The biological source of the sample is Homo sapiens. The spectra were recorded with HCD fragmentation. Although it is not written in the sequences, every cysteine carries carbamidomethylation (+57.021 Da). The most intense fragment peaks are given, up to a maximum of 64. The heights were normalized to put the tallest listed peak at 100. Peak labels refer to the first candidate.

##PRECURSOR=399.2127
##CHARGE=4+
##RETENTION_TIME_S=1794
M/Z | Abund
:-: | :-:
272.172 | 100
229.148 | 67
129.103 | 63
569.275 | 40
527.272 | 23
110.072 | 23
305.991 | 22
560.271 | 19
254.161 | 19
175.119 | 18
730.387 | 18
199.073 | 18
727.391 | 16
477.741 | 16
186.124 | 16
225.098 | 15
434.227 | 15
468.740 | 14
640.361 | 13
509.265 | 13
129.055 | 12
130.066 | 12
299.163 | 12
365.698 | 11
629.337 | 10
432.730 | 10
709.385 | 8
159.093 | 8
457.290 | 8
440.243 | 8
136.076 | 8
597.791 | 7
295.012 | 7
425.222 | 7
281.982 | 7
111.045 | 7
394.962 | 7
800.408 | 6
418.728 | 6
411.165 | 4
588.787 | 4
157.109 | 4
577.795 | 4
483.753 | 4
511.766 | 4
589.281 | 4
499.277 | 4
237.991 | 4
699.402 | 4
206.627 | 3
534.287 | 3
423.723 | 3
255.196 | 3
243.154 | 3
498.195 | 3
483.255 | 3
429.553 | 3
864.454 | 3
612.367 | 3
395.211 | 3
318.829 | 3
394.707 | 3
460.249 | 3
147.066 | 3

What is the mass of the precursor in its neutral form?
1592.822 Da; that is (m/z − 1.00728) times 4.

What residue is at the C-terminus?
Residue: arginine (R).

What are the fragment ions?
y1 +R: 175.119
y2 +P: 272.172
y4 +GK: 457.290
y4^2: 229.148
y6 +GD: 629.337
y7 +T: 730.387
y7^2: 365.698
y8^2 +H: 434.227
y9^2 +S: 477.741
y9^3: 318.829
y10^2 +L: 534.287
y11^2 +S: 577.795
b2 +RP: 254.161
b3 +W: 440.243
b4 +S: 527.272
b5 +L: 640.361
b6 +S: 727.391
b7 +H: 864.454
b7^2: 432.730
b8^2 +T: 483.255
b9^2 +G: 511.766
b10^2 +D: 569.275
b11^2 +G: 597.791
y1-H2O: 157.109
y8-H2O^2: 425.222
y9-H2O^2: 468.740
b4-H2O: 509.265
b6-H2O: 709.385
b7-H2O^2: 423.723
b10-H2O^2: 560.271
b11-H2O^2: 588.787
b11-NH3^2: 589.281
a4: 499.277
a5: 612.367
precursor-H2O^4: 394.707
precursor-NH3^4: 394.962
GK internal: 186.124
SH internal: 225.098
HTGD internal: 411.165
immonium H: 110.072
immonium W: 159.093
precursor-NH3^4 13C: 395.211

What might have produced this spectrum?
1. RPWSLSHTGDGKPR - 0.99

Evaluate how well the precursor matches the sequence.
theoretical_mz=399.2116; error=+2.8 ppm.